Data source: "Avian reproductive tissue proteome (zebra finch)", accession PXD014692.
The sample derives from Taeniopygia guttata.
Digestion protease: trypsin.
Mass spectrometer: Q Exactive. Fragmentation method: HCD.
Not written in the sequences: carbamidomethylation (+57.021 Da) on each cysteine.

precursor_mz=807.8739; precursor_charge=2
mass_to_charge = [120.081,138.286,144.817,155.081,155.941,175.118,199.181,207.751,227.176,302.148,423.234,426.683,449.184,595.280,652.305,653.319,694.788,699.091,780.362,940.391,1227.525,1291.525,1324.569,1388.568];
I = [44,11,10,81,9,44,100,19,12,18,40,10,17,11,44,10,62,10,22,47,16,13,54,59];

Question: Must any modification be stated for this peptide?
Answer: Yes, this peptide carries oxidation on M6.

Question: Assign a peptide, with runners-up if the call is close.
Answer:
#1 IIPGFM(ox)CQGGDFTR [very strong]

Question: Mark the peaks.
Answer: {"175.12": "y1 +R", "423.23": "y3 +FT", "595.28": "y5 +GD", "652.31": "y6 +G", "780.36": "y7 +Q", "940.39": "y8 +C", "1291.53": "y11 +GFM(ox)", "1388.57": "y12 +P", "694.79": "y12^2", "227.18": "b2 +II", "1227.53": "y11-64", "1324.57": "y12-64", "199.18": "a2", "155.08": "internal PG", "302.15": "internal PGF", "449.18": "internal PGFM(ox)", "120.08": "imm F"}

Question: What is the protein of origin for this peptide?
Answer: Peptidyl-prolyl cis-trans isomerase (PPIA, B5G3G8), residues 74 to 87 (shared; other genes: 2).